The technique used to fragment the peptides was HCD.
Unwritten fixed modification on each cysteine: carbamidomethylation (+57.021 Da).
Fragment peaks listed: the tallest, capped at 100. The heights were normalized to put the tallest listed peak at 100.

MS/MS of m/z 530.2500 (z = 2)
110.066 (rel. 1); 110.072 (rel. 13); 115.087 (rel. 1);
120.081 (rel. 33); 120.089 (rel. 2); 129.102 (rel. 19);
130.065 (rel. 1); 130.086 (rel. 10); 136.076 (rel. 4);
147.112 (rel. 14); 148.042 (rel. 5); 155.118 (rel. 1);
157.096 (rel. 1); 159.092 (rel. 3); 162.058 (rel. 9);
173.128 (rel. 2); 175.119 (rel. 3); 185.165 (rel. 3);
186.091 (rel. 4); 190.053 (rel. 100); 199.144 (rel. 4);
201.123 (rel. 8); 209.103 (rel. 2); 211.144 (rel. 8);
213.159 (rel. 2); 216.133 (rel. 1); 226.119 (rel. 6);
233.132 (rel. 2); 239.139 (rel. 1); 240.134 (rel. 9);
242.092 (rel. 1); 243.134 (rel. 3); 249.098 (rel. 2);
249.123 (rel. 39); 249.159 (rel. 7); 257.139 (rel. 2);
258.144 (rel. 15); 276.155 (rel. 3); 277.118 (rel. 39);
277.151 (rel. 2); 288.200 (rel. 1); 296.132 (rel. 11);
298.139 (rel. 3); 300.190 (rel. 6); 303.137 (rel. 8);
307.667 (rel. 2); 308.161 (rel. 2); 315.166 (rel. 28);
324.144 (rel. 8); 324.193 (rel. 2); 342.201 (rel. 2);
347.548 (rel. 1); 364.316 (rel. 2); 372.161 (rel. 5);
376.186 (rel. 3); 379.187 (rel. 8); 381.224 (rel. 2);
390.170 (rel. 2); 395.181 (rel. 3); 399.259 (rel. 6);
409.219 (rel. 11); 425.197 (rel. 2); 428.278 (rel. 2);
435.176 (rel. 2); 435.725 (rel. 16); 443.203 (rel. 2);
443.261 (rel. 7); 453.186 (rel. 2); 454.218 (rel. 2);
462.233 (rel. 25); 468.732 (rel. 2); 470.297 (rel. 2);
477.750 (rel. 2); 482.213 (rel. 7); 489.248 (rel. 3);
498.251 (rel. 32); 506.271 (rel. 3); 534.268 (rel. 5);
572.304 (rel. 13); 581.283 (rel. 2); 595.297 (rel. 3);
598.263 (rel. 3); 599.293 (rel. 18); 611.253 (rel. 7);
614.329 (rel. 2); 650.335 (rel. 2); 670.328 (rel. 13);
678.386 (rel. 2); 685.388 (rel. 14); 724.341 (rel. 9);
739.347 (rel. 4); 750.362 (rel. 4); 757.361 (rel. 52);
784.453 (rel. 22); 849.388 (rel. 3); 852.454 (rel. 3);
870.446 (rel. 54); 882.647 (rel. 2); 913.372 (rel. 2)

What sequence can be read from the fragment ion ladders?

The precursor ion (m/z 530.2500, charge 2+) has a neutral mass of 1058.485 Da.

Here is the y series, read from the C-terminus and starting from water plus a proton (19.018):
y1 147.112: +128.094 = K
y2 276.155: +129.043 = E
y3 462.233: +186.078 = W
y4 599.293: +137.060 = H
y5 670.328: +71.035 = A
y6 757.361: +87.033 = S
y7 870.446: +113.085 = L/I
From the final y ion to the full peptide (MH+): 189.05 = M(+15.99) with the terminal +42.01

b-ion series, N-terminus onward, starting at 1.007 (a proton):
b1 190.053: +189.046 = M(+15.99) with the terminal +42.01
b2 303.137: +113.084 = L/I
b3 390.170: +87.033 = S
b5 598.263: +208.093 = a gap that fits A + H (order open)
Interval from the last b ion to the full peptide (MH+ less H2O): 443.22 = an unread stretch

The peptide comes out as [Acetyl]-M[Oxidation]LSAHWEK, calculated mass 1058.486 Da. Telling L from I takes more than these masses.

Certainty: confident, 99%
Assigned peaks: imm(H) at 110.072; y1-H2O at 129.102; y1-NH3 at 130.086; y1 at 147.112; imm(W) at 159.092; a1 at 162.058; internal LS-CO at 173.128; b1 at 190.053; internal LS at 201.123; internal AH at 209.103; b2-CH4SO at 239.139; y2-H2O at 258.144; y2 at 276.155; internal SAH at 296.132; b2 at 303.137; internal HW at 324.144; b3-H2O at 372.161; y6^2 at 379.187; b3 at 390.170; internal AHW at 395.181; internal LSAH at 409.219; internal HWE-H2O at 435.176; y7^2 at 435.725; internal HWE at 453.186; y3 at 462.233; internal SAHW at 482.213; parent-CH4SO^2 at 498.251; b5-CH4SO at 534.268; y4-H2O at 581.283; b5 at 598.263; y4 at 599.293; y5 at 670.328; y6-H2O at 739.347; y6 at 757.361; b7-CH4SO at 849.388; y7 at 870.446